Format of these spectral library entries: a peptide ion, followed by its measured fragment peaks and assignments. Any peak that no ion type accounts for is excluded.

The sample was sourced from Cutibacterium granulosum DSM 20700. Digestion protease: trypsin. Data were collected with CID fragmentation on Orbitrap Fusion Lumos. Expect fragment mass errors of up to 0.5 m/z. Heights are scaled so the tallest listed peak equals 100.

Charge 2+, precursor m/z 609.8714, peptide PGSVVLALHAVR
242.05  22 b3
274.11  14 y2
323.20  29 b4-H2O
341.18  24 b4
345.21  32 y3
412.24  8 a5
422.22  15 b5-H2O
440.26  34 b5
482.31  45 y4
535.28  11 b6-H2O
553.29  43 b6
595.40  58 y5
596.43  14 y5 isotope
624.39  25 b7
625.37  13 b7 isotope
666.49  87 y6
667.43  12 y6 isotope
719.45  8 b8-H2O
737.42  23 b8
779.58  100 y7
780.42  46 y7 isotope
874.41  15 b9
878.63  66 y8
879.57  19 y8 isotope
945.61  17 b10
1044.68  10 b11
Confidence in the match: near certain